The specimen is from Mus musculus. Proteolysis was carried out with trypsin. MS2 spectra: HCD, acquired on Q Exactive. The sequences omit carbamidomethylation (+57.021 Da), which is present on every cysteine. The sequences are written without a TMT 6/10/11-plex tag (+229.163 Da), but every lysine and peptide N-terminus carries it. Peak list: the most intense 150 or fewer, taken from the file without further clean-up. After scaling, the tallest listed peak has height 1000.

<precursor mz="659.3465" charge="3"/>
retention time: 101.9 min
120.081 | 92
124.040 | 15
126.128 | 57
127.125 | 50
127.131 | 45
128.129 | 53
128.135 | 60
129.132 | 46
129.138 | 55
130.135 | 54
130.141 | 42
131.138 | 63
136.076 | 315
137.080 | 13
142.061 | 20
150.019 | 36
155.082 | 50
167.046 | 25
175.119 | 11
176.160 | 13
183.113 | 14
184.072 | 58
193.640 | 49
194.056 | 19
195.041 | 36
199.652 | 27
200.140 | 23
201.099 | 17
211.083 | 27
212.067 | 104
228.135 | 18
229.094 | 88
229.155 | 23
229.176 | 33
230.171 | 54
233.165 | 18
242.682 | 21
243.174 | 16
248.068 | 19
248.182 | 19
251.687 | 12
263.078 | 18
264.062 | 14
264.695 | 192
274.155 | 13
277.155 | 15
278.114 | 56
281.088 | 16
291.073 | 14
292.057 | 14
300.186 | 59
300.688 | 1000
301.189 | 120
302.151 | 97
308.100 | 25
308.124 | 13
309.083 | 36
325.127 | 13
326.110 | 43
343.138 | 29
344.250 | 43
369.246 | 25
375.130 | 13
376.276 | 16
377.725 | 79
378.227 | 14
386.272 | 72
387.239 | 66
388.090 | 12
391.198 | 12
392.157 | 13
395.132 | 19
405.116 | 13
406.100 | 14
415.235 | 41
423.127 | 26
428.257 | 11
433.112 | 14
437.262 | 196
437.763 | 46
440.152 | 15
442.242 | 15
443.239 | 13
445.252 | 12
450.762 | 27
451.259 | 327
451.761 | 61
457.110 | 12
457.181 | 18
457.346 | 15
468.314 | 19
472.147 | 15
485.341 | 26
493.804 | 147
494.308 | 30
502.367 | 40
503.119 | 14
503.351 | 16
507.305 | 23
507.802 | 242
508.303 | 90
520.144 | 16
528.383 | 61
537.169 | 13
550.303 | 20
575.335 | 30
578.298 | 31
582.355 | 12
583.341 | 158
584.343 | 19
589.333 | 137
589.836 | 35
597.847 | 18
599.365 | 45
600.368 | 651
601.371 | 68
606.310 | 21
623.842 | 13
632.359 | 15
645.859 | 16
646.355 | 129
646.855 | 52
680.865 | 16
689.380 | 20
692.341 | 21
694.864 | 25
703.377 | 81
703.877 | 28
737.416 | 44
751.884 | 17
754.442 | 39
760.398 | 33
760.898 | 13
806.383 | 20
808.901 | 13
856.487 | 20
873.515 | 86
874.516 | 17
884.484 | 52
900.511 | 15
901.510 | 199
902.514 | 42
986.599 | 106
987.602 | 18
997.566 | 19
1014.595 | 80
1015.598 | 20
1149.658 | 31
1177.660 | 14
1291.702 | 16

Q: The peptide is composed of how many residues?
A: 15 residues in total.

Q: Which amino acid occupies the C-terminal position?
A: Proline, i.e. P.

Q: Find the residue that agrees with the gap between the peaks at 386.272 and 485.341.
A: Peak-to-peak difference 99.069; matches valine (V), residue mass 99.068.

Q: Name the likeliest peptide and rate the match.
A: RVDPGFIYNNNNNLP (99%)

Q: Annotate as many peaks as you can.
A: 120.08 (Imm-F), 126.13 (reporter ion), 127.13 (reporter ion), 127.13 (reporter ion), 128.13 (reporter ion), 128.14 (reporter ion), 129.13 (reporter ion), 129.14 (reporter ion), 130.14 (reporter ion), 130.14 (reporter ion), 131.14 (reporter ion), 136.08 (Imm-Y), 137.08 (Imm-Y+i), 155.08 (int(PG)), 193.64 (b1^2), 200.14 (int(NL-CO)), 201.10 (int(NN-CO)), 228.14 (int(NL)), 229.09 (int(NN)), 229.16 (y2), 230.17 (cleaved tag), 243.17 (b2^2), 277.16 (int(IY)), 278.11 (int(YN)), 300.69 (b3^2), 301.19 (b3^2+i), 302.15 (int(PGF)), 343.14 (int(NNN)), 377.73 (b5^2), 378.23 (b5^2+i), 386.27 (b1), 391.20 (int(IYN)), 392.16 (int(YNN)), 415.24 (int(PGFI)), 451.26 (b6^2), 451.76 (b6^2+i), 457.18 (int(NNNN)), 457.35 (a2), 468.31 (b2-NH3), 485.34 (b2), 507.80 (b7^2), 508.30 (b7^2+i), 578.30 (int(PGFIY)), 582.36 (b3-H2O), 583.34 (b3-NH3), 584.34 (b3-NH3+i), 589.33 (b8^2), 589.84 (b8^2+i), 600.37 (b3), 601.37 (b3+i), 646.36 (b9^2), 646.86 (b9^2+i), 692.34 (int(PGFIYN)), 694.86 (b10-NH3^2), 703.38 (b10^2), 703.88 (b10^2+i), 737.42 (b5-NH3), 751.88 (b11-NH3^2), 754.44 (b5), 760.40 (b11^2), 760.90 (b11^2+i), 808.90 (b12-NH3^2), 873.52 (a6), 874.52 (a6+i), 884.48 (b6-NH3), 901.51 (b6), 902.51 (b6+i), 986.60 (a7), 987.60 (a7+i), 997.57 (b7-NH3), 1014.60 (b7), 1015.60 (b7+i), 1149.66 (a8), 1177.66 (b8), 1291.70 (b9)

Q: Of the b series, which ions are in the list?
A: b1, b2, b3, b5, b6, b7, b8, b9, b10 and b11.

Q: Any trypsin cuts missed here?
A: After R1; 1 in total.